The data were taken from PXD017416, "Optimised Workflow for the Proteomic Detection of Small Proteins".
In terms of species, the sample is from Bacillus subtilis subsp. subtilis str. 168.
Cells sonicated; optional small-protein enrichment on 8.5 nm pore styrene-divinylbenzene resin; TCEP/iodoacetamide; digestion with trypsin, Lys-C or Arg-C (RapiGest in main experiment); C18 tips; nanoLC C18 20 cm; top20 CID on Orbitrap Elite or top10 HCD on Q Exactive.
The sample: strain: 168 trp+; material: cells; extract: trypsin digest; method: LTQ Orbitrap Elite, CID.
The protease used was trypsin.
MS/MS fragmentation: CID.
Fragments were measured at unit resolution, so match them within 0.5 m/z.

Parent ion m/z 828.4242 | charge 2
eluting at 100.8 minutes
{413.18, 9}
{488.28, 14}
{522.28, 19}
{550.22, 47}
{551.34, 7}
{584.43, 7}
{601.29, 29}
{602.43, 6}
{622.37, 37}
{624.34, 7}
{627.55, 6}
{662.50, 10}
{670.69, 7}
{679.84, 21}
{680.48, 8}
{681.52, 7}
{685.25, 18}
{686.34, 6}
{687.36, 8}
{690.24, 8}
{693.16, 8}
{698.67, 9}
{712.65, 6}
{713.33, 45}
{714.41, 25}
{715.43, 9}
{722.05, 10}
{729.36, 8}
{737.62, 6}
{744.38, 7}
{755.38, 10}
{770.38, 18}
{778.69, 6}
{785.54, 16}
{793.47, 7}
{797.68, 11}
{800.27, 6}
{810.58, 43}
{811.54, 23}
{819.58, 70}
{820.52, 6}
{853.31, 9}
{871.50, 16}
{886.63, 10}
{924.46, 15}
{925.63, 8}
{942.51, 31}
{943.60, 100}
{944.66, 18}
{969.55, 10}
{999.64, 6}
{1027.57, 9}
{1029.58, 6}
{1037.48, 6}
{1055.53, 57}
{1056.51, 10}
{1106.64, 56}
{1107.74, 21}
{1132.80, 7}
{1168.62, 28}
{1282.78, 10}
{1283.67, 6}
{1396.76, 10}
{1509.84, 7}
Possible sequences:
1. (+26.02)-VGDDHYGTAILNNLK (medium)
Neutral mass: 1654.834 Da
Assigned peaks:
- b4, 413.18
- y4, 488.28
- a5, 522.28
- b5, 550.22
- b5 isotope, 551.34
- y5-NH3, 584.43
- y5, 601.29
- y5 isotope, 602.43
- y11 2+, 622.37
- y12 2+, 679.84
- a6, 685.25
- b6, 713.33
- y13 2+, 737.62
- b14 2+, 755.38
- b7, 770.38
- y7, 785.54
- prec-H2O 2+, 819.58
- b8-H2O, 853.31
- b8, 871.50
- y8, 886.63
- b9-H2O, 924.46
- b9, 942.51
- y9, 943.60
- y9 isotope, 944.66
- a10, 1027.57
- b10-H2O, 1037.48
- b10, 1055.53
- b10 isotope, 1056.51
- y10, 1106.64
- y10 isotope, 1107.74
- b11, 1168.62
- b12, 1282.78
- b12 isotope, 1283.67
- b13, 1396.76
- b14, 1509.84